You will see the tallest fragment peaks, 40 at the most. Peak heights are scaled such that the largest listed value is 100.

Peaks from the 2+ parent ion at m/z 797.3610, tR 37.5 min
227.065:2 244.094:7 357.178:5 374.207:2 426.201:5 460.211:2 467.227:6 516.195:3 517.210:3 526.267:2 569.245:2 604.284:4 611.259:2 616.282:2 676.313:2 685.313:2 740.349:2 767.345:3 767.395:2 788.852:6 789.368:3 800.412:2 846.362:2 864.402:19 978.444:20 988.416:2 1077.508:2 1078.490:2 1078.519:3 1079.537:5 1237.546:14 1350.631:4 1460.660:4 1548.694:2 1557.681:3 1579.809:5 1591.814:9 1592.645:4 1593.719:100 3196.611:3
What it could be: {"DQIC(+57.02)VNPYHYER": "near certain"}
PTMs: carbamidomethylation on C4 | Calculated monoisotopic mass: 1592.7042 Da | Error: +2.1 ppm | Matched intensity: 73% | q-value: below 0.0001 | Measured neutral mass: 1592.707 Da
Fragment annotation:
b2-NH3 227.065
b2 244.094
b3 357.178
y3 467.227
b4 517.210
y4 604.284
b5 616.282
y5 767.345
precursor-NH3 2+ 788.852
y6 864.402
y7 978.444
y8 1077.508
y9 1237.546
y10 1350.631
precursor 1593.719

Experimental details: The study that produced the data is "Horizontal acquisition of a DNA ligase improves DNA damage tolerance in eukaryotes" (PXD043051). The biological source of the sample is Adineta vaga. Conditions of this sample: material: whole animal soluble protein extract. Proteins were digested with trypsin. Instrument | timsTOF Pro.